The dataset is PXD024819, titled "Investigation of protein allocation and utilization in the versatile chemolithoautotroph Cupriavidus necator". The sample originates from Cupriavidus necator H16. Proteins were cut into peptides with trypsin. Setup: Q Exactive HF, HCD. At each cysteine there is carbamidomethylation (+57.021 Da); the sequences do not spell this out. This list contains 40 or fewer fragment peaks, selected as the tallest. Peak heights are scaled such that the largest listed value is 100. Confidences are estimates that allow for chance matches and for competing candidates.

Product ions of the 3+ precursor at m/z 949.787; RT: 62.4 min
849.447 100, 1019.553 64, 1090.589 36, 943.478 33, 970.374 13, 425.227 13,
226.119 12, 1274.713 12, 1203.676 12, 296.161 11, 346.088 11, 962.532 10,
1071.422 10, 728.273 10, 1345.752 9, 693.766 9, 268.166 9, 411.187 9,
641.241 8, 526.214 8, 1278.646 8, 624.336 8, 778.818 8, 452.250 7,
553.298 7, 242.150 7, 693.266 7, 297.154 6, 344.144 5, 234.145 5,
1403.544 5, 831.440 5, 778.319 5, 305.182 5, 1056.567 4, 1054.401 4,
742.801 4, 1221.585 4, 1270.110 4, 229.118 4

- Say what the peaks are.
  y2 at 234.15; y3 at 305.18; y4 at 452.25; y5 at 553.30; y6 at 624.34; y8 at 849.45; y8^2 at 425.23; y9 at 962.53; y10 at 1019.55; y11 at 1090.59; y12 at 1203.68; y13 at 1274.71; y14 at 1345.75; b3 at 296.16; b4 at 411.19; b5 at 526.21; b6 at 641.24; b7 at 728.27; b9 at 970.37; b10 at 1071.42; b13 at 1403.54; y8-H2O at 831.44; b10-NH3 at 1054.40; a3 at 268.17; int(PQ) at 226.12; int(ID) at 229.12; int(VAA) at 242.15; int(PQA) at 297.15; int(IDD) at 344.14; int(DDD) at 346.09

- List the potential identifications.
  1. (pyro)-QAIDDDSNQTGQM(ox)VAALAGLPQATFASK 99%

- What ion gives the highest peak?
  m/z 849.447 is y8: the last 8 residues (PQATFASK), charge 1+.

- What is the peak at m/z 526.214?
  m/z 526.214 = b5; the first 5 residues (QAIDD), charge 1+.

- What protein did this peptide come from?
  Electron transfer flavoprotein subunit beta (fixA, Q0KDG0), residues 118 to 145.

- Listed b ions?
  b3, b4, b5, b6, b7, b9, b10 and b13.